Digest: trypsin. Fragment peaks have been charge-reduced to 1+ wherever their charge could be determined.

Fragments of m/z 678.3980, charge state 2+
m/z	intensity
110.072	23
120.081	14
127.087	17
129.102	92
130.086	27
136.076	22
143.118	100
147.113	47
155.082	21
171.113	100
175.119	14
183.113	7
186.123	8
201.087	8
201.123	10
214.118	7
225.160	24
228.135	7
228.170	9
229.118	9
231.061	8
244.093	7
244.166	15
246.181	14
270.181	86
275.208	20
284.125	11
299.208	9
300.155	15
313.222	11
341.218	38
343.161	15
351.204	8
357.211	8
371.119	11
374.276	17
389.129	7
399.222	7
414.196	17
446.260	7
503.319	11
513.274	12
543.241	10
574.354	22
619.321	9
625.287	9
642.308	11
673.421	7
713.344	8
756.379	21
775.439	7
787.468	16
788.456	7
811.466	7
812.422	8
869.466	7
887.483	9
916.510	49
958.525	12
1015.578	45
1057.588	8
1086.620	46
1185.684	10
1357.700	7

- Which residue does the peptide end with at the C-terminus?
  Residue: lysine (K).

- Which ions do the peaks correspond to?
  129.102 is y1-H2O+ | 130.086 is y1-NH3+ | 143.118 is a2+ | 147.113 is y1+ | 171.113 is b2+ | 186.123 is int. NV-CO | 201.087 is int. AE | 201.123 is int. VE-CO | 214.118 is int. NV | 228.170 is int. VK | 229.118 is int. VE | 244.093 is int. EN | 270.181 is b3+ | 275.208 is y2+ | 300.155 is int. AVE | 313.222 is a4+ | 341.218 is b4+ | 343.161 is int. VEN | 357.211 is int. EVK | 374.276 is y3+ | 399.222 is int. VAVE | 414.196 is int. AVEN | 503.319 is y4+ | 574.354 is y5+ | 673.421 is y6+ | 787.468 is y7+ | 916.510 is y8+ | 1015.578 is y9+ | 1086.620 is y10+ | 1185.684 is y11+

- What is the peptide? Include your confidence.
  GIVAVENVAEVKK [0.99]